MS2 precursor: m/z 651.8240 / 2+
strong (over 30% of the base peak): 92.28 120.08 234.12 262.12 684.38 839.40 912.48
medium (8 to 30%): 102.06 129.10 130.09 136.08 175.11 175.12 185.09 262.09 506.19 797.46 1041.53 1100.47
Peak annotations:
| m/z | ion |
|---|---|
| 175.12 | y1 +R |
| 684.38 | y6 |
| 797.46 | y7 +L |
| 912.48 | y8 +D |
| 1041.53 | y9 +E |
| 262.12 | b2 +NF |
| 506.19 | b4 +ED |
| 234.12 | a2 |
| 102.06 | imm(E) |
| 120.08 | imm(F) |
Top hit: NFEDLPVNAQR
Posterior probability: 99%
PTMs: none; Calculated monoisotopic mass: 1301.6364 Da; Error: -2.3 ppm; Bonds covered: 5 of 10; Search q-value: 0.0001; Observed mass: 1301.633 Da

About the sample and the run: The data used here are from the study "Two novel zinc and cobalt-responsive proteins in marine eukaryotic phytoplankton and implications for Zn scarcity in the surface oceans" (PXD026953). The study asks how marine diatoms respond at the proteome level to scarce zinc and cobalt, and identifies two Zn/Co responsive proteins (ZCRP-A and ZCRP-B). In this dataset, Thalassiosira pseudonana cultures grown with added zinc (no cobalt) or with a range of added cobalt (no zinc) were analysed by label-free global proteomics. Experimental condition: organism: Thalassiosira pseudonana; strain: CCMP1335; material: whole cells; treatment: zinc added (no cobalt); time: log phase; medium: EDTA-buffered trace metal seawater medium. Proteins were digested with trypsin. Run on Q Exactive.